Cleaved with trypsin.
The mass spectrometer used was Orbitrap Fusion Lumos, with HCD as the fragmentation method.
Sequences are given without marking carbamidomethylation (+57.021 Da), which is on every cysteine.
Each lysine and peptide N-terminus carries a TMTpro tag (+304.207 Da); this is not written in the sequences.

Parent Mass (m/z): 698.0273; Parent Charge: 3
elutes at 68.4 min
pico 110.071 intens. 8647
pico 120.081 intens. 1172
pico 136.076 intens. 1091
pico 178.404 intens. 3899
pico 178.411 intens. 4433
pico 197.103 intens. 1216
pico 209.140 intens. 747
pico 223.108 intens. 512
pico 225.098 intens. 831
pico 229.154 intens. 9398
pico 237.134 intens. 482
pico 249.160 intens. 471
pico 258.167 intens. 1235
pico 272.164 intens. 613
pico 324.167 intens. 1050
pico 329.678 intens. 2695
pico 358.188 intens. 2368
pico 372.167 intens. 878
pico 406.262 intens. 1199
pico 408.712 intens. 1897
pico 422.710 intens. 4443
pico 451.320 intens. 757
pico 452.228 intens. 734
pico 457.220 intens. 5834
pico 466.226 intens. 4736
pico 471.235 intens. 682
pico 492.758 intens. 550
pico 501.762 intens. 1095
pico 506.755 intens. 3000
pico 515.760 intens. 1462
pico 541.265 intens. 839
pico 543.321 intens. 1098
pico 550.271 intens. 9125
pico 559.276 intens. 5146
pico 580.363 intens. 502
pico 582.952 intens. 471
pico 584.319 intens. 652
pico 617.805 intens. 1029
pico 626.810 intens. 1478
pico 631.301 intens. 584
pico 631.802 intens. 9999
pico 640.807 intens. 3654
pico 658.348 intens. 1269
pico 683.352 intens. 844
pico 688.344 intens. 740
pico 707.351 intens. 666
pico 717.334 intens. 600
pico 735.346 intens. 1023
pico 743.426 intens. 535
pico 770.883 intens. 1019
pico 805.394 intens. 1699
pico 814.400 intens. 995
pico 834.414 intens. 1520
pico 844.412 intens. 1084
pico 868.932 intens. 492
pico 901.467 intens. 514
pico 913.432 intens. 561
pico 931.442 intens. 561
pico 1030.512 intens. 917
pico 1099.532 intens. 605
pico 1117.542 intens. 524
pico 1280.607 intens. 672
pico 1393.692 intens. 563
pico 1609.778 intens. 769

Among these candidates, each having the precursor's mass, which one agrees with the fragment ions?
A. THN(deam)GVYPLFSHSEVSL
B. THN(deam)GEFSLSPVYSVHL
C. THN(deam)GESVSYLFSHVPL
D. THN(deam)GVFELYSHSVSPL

Candidate C. The matched b and y ions number 6 for A, 10 for B, 20 for C and 8 for D.

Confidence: near certain
Fragment matches:
- 110.071: H immonium
- 120.081: F immonium
- 136.076: Y immonium
- 197.103: int SH-CO
- 209.140: int HV-CO
- 225.098: int SH
- 229.154: y2
- 237.134: int HV
- 272.164: b2²⁺
- 324.167: int SHV
- 329.678: b3²⁺
- 358.188: b4²⁺
- 372.167: int FSH
- 406.262: b1
- 422.710: b5²⁺
- 457.220: b6-H2O²⁺
- 466.226: b6²⁺
- 471.235: int FSHV
- 506.755: b7-H2O²⁺
- 515.760: b7²⁺
- 543.321: b2
- 550.271: b8-H2O²⁺
- 559.276: b8²⁺
- 631.802: b9-H2O²⁺
- 640.807: b9²⁺
- 658.348: b3
- 688.344: b10-H2O²⁺
- 770.883: b11²⁺
- 805.394: b12-H2O²⁺
- 814.400: b12²⁺
- 844.412: b5
- 913.432: b6-H2O
- 931.442: b6
- 1030.512: b7
- 1099.532: b8-H2O
- 1117.542: b8
- 1280.607: b9
- 1393.692: b10
- 1609.778: b12-H2O